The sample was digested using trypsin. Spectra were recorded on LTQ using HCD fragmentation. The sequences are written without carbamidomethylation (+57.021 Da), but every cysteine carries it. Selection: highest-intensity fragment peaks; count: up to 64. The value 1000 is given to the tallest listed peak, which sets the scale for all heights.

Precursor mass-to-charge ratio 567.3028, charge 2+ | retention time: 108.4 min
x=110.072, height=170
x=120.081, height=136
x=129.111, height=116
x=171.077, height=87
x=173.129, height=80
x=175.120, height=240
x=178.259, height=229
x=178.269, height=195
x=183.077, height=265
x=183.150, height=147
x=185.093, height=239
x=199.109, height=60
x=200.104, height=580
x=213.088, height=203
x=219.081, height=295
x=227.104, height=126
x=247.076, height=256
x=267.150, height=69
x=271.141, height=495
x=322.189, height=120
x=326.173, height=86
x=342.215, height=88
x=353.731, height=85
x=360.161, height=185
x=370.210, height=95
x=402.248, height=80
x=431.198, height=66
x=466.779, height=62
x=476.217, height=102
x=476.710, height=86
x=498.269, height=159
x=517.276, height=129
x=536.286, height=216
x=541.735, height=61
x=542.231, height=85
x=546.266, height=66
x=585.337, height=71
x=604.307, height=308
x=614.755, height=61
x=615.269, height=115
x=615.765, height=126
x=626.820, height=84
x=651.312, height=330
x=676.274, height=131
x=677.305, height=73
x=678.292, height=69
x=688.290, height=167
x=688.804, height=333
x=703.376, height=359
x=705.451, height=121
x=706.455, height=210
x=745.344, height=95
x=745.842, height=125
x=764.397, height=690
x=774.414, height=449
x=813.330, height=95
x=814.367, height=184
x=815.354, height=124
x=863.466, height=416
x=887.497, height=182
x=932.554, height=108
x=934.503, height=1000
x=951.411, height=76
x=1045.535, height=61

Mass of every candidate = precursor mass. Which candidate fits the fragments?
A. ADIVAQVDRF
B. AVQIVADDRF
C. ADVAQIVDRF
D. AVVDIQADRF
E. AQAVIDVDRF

The answer is AQAVIDVDRF, option E. A count of matched b and y ions gives 2 for A, 1 for B, 2 for C, 1 for D and 9 for E.

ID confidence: confident
Fragment annotation: {"934.50": "y8+", "764.40": "y6+", "200.10": "b2+", "271.14": "b3+", "863.47": "y7+", "651.31": "y5+", "183.08": "b2-NH3+", "536.29": "y4+", "120.08": "F immonium", "322.19": "y2+", "370.21": "b4+", "342.22": "a4+", "1045.54": "y9-NH3+"}